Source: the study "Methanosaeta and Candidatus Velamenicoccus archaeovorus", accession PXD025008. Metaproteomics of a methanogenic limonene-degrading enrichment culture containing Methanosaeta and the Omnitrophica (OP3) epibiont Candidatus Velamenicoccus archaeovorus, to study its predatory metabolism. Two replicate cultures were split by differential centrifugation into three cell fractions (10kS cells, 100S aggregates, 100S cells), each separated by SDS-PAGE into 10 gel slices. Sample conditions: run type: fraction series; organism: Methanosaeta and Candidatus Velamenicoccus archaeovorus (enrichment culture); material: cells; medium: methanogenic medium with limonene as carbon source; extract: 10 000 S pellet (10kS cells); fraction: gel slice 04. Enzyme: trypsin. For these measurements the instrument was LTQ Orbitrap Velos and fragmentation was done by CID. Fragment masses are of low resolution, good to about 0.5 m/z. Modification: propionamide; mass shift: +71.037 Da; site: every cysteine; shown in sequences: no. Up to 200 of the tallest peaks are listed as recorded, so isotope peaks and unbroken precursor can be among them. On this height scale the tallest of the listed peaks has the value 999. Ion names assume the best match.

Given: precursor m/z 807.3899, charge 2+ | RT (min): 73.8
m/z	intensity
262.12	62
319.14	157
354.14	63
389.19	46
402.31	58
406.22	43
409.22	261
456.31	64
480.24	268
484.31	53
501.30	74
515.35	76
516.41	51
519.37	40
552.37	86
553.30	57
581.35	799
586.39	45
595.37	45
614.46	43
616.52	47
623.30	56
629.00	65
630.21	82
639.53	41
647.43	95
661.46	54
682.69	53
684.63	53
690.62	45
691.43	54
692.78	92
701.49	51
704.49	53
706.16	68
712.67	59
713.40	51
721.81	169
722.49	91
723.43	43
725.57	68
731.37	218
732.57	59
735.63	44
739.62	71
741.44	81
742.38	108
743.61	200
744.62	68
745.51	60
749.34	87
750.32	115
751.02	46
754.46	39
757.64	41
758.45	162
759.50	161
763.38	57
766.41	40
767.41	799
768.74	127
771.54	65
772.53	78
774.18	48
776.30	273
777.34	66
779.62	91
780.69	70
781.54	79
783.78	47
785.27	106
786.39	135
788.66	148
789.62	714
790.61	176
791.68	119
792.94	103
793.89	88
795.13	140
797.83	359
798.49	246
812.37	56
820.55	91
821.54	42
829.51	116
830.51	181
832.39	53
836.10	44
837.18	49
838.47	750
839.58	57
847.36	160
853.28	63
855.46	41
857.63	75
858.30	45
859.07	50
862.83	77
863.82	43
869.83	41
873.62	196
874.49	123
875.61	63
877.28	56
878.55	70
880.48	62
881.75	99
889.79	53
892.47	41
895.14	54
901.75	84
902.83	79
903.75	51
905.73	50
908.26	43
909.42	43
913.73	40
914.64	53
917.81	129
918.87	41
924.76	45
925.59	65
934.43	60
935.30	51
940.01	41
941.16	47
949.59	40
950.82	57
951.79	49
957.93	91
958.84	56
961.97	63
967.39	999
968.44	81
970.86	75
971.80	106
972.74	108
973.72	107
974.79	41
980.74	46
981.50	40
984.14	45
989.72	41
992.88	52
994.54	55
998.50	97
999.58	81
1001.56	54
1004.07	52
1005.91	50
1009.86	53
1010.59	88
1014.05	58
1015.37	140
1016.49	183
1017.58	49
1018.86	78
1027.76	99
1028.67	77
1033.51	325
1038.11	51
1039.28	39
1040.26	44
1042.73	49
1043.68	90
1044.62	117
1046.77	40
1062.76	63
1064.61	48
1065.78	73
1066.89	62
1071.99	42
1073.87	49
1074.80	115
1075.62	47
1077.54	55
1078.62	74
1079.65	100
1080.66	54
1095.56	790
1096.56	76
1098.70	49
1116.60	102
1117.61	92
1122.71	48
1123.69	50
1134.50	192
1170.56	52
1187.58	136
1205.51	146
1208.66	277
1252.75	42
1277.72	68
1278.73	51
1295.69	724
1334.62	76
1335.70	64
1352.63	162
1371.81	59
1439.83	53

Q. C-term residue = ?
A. Arginine (R)

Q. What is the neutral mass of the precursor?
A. First m/z − 1.00728, then × 2: 1612.765 Da.

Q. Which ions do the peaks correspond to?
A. 262.12 -> y(2) +SR, 409.22 -> y(3) +F, 480.24 -> y(4) +A, 581.35 -> y(5) +T, 767.41 -> y(6) +W, 838.47 -> y(7) +A, 967.39 -> y(8) +E, 1095.56 -> y(9) +Q, 1208.66 -> y(10) +L, 1295.69 -> y(11) +S, 319.14 -> b(3) +NGF, 406.22 -> b(4) +S, 519.37 -> b(5) +L, 647.43 -> b(6) +Q, 776.30 -> b(7) +E, 847.36 -> b(8) +A, 1033.51 -> b(9) +W, 1134.50 -> b(10) +T, 1205.51 -> b(11) +A, 1352.63 -> b(12) +F, 1077.54 -> y(9)-H2O, 389.19 -> b(4)-NH3, 501.30 -> b(5)-H2O, 758.45 -> b(7)-H2O, 829.51 -> b(8)-H2O, 1016.49 -> b(9)-NH3, 1116.60 -> b(10)-H2O, 1187.58 -> b(11)-H2O, 1334.62 -> b(12)-H2O, 750.32 -> y(13) 2+ or y(6)-NH3, 798.49 -> parent-H2O 2+, 777.34 -> b(7) isotope, 839.58 -> y(7) isotope, 968.44 -> y(8) isotope, 1017.58 -> b(9)-NH3 isotope, 1096.56 -> y(9) isotope

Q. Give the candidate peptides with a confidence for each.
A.
  NGFSLQEAWTAFSR - 98%

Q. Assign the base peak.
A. m/z 967.39 is assigned as y(8), that is, the last 8 residues (EAWTAFSR), charge 1+.

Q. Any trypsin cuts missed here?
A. No site was missed.